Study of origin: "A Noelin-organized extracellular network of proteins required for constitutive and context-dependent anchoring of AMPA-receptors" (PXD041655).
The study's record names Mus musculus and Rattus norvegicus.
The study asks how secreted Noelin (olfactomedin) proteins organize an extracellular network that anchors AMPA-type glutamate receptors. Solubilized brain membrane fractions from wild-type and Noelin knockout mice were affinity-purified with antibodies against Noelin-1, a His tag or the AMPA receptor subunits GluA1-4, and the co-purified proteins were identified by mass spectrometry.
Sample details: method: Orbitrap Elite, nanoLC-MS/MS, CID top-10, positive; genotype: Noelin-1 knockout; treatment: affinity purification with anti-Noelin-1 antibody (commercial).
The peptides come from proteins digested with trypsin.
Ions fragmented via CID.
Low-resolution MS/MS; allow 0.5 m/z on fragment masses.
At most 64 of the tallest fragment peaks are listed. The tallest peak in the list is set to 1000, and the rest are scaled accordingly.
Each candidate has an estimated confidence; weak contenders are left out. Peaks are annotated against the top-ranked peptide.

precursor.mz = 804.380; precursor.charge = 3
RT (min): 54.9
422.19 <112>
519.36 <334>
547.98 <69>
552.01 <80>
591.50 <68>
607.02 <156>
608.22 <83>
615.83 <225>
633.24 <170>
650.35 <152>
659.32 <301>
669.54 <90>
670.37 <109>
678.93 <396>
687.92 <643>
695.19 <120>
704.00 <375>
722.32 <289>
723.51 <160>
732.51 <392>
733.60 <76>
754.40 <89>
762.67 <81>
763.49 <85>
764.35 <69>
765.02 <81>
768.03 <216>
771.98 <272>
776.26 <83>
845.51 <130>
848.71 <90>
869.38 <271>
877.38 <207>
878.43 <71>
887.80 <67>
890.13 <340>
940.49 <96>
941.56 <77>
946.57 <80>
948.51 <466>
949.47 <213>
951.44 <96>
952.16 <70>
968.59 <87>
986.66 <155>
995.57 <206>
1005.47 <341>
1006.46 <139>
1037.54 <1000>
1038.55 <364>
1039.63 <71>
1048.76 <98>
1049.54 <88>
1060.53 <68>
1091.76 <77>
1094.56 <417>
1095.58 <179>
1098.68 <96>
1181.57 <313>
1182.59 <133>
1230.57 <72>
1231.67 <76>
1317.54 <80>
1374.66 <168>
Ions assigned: y3 (422.19), y6 (722.32), y7 (869.38), y8 (940.49), y9 (1037.54), y9++ (519.36), y10 (1094.56), y10++ (547.98), y11 (1181.57), y11++ (591.50), y13++ (704.00), y14++ (732.51), y15++ (768.03), y17++ (890.13), y20++ (1091.76), b6 (633.24), b8 (877.38), b9 (948.51), b10 (1005.47), b11++ (552.01), b12 (1230.57), b12++ (615.83), b13 (1317.54), b13++ (659.32), b14 (1374.66), b14++ (687.92), b16++ (771.98), b17++ (845.51), b20++ (995.57), b13-H2O++ (650.35), b14-H2O++ (678.93), b20-H2O++ (986.66), y6 M+1 (723.51), b8 M+1 (878.43), b9 M+1 (949.47), b10 M+1 (1006.46), y9 M+1 (1038.55), y10 M+1 (1095.58), y11 M+1 (1182.59)
Assignment: GGDSC(cam)RPFAGPQSGPAFNSVFQK
Confidence: almost certain, 99%
Molecular formula: C105H155N31O33S
Explained intensity: 82%
Bonds covered: 13 of 22
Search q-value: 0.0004
Protein match: Vacuolar protein sorting-associated protein 8 homolog (Vps8, Q0P5W1)
Species: Mus musculus
Observed mass: 2410.118 Da